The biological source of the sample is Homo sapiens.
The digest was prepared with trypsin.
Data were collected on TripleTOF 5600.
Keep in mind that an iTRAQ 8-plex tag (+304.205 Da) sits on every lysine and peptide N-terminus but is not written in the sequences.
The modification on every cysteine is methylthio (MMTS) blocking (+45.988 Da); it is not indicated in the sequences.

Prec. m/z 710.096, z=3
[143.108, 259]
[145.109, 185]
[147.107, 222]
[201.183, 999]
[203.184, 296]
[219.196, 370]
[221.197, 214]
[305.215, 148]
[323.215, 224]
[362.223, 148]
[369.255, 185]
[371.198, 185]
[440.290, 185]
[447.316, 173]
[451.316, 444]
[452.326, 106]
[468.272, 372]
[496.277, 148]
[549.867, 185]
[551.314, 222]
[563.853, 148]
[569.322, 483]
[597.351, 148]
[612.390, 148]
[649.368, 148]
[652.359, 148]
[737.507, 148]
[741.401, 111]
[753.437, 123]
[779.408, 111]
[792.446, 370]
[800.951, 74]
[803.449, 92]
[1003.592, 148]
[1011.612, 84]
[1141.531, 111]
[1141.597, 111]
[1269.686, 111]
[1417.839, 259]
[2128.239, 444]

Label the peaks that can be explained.
y1 (451.316) | y4 (792.446) | b1 (737.507) | b1++ (369.255) | b4++ (563.853) | b5++ (612.390)

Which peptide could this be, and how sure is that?
1) KIEFPLPDEK, 95%

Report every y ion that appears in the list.
y1 and y4.

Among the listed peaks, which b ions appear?
b1, b4 and b5.